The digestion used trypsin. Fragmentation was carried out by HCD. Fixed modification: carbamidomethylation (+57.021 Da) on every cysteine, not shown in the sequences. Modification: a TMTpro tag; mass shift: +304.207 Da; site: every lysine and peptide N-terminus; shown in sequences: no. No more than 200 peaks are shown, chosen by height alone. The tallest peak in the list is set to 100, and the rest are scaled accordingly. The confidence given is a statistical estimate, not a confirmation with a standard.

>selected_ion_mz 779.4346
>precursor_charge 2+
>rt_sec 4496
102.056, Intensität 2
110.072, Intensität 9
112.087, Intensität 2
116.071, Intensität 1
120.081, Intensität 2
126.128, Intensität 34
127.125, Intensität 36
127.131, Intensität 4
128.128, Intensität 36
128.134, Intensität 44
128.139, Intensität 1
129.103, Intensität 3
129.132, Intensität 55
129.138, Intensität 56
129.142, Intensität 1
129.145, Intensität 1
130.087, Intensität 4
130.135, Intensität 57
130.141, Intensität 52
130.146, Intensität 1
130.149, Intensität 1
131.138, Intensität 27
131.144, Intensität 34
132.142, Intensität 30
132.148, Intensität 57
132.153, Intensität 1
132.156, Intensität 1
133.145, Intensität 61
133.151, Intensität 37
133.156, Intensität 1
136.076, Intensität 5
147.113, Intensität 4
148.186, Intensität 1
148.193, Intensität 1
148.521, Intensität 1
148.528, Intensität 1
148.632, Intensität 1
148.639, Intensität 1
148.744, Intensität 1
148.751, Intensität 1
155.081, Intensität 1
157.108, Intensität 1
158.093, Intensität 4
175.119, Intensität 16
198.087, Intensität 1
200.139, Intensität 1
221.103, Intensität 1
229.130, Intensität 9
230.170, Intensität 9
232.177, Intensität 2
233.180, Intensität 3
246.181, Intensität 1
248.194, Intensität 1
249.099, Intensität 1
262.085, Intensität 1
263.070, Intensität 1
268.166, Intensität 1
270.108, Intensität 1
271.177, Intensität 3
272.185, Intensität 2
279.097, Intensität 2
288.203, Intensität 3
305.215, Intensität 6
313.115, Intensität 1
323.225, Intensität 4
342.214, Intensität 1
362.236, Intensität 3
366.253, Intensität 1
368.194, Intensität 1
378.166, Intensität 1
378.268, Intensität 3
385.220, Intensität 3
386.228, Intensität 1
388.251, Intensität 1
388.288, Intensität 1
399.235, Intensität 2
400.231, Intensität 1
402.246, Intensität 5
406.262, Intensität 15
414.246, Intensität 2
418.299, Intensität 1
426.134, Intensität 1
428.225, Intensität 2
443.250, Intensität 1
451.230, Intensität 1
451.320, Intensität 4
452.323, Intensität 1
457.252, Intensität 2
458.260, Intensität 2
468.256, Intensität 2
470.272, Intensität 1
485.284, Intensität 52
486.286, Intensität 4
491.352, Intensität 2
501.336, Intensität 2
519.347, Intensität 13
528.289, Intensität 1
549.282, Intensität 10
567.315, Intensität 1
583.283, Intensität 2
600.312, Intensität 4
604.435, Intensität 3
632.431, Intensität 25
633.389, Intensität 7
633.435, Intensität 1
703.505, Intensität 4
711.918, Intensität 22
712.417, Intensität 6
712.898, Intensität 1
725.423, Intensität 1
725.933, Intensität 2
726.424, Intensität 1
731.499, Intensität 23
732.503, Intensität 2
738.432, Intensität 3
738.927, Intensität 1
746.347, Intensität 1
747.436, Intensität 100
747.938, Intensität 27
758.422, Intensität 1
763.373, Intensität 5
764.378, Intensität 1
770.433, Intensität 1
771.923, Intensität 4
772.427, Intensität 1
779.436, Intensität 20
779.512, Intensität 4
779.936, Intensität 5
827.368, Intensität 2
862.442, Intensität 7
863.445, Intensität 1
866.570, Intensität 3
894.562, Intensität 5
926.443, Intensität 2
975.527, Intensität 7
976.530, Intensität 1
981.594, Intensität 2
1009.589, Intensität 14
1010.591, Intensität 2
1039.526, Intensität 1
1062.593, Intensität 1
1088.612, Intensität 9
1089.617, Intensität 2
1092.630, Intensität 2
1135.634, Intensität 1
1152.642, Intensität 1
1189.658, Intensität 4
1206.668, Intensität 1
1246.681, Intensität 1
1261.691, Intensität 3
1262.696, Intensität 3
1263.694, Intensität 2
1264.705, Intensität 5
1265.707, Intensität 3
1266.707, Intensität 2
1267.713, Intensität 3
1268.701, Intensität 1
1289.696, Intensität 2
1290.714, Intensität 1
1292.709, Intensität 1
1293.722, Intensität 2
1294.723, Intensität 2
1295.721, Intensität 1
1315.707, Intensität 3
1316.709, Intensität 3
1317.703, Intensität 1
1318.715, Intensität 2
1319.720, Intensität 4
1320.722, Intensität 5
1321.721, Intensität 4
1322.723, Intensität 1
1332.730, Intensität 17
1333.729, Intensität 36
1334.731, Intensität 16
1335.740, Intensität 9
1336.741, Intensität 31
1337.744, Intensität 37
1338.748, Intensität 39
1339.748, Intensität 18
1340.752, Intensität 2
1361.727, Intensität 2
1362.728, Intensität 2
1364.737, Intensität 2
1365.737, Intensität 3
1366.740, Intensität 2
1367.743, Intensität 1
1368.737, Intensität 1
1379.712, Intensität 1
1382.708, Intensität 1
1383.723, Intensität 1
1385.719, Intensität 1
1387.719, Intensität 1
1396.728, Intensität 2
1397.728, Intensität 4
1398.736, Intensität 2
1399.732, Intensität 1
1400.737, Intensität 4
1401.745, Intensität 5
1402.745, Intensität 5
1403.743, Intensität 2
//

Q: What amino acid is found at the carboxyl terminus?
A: It is arginine (R).

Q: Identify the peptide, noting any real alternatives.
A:
1) TLLVYDM(+15.99)NLR (prob. 99%)

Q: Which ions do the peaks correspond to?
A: 175.119 (y1), 288.203 (y2), 402.246 (y3), 549.282 (y4), 827.368 (y6), 926.443 (y7), 1039.526 (y8), 406.262 (b1), 519.347 (b2), 632.431 (b3), 731.499 (b4), 894.562 (b5), 1009.589 (b6), 157.108 (y1-H2O), 158.093 (y1-NH3), 271.177 (y2-NH3), 385.220 (y3-NH3), 485.284 (y4-CH4SO), 600.312 (y5-CH4SO), 763.373 (y6-CH4SO), 862.442 (y7-CH4SO), 975.527 (y8-CH4SO), 1088.612 (y9-CH4SO), 501.336 (b2-H2O), 1092.630 (b7-CH4SO), 1206.668 (b8-CH4SO), 1365.737 (b9-H2O), 378.268 (a1), 491.352 (a2), 604.435 (a3), 703.505 (a4), 866.570 (a5), 981.594 (a6), 747.436 (precursor-CH4SO^2), 770.433 (precursor-H2O^2), 779.436 (precursor^2), 378.166 (int(VYD)), 426.134 (int(YDM(+15.99))), 112.087 (Imm-R-NH3), 136.076 (Imm-Y), 305.215 (tag ion), 126.128 (reporter ion), 127.125 (reporter ion), 127.131 (reporter ion), 128.128 (reporter ion), 128.134 (reporter ion), 128.139 (reporter ion), 129.132 (reporter ion), 129.138 (reporter ion), 129.142 (reporter ion), 129.145 (reporter ion), 130.135 (reporter ion), 130.141 (reporter ion), 130.146 (reporter ion), 130.149 (reporter ion), 131.138 (reporter ion), 131.144 (reporter ion), 132.142 (reporter ion), 132.148 (reporter ion), 132.153 (reporter ion), 133.145 (reporter ion), 133.151 (reporter ion), 133.156 (reporter ion), 486.286 (y4-CH4SO M+1), 633.435 (b3 M+1), 732.503 (b4 M+1), 747.938 (precursor-CH4SO^2 M+1), 764.378 (y6-CH4SO M+1), 779.936 (precursor^2 M+1), 863.445 (y7-CH4SO M+1), 976.530 (y8-CH4SO M+1), 1010.591 (b6 M+1), 1089.617 (y9-CH4SO M+1), 1366.740 (b9-H2O M+1), 1367.743 (b9-H2O M+2), 1368.737 (b9-H2O M+3)

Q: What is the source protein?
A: THO complex subunit 7 (THOC7, Q6I9Y2, Homo sapiens), residues 67 to 76.

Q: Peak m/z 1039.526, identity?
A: That's y8 at m/z 1039.526, in other words the last 8 residues (LVYDMNLR), charge 1+.

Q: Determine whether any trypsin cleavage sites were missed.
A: The peptide contains none.

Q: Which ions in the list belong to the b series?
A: b1, b2, b3, b4, b5 and b6.